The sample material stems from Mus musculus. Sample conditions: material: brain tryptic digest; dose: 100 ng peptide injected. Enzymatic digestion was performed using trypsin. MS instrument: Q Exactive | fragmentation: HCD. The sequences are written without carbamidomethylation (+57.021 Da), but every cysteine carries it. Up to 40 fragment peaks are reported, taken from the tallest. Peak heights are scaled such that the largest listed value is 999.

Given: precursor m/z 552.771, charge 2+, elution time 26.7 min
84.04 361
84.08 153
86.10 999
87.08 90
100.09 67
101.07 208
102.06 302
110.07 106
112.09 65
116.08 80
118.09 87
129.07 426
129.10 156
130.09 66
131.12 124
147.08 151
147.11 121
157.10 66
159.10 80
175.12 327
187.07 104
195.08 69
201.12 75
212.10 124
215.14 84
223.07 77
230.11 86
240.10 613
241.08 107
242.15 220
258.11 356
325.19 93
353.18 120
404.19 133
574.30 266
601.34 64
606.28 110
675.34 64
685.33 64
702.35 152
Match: QELYHMQR
Assignment confidence: uncertain
Other possibilities: GAEQNGKSDAK [outside chance]
Neutral mass: 1103.527 Da
Marked peaks for the leading candidate:
E-18 immonium: 84.04
L/I immonium: 86.10
a1: 101.07
E immonium: 102.06
H immonium: 110.07
R-17 immonium: 112.09
y1: 175.12
a2: 230.11
b2-18: 240.10
b2-17: 241.08
b2: 258.11
b3-18: 353.18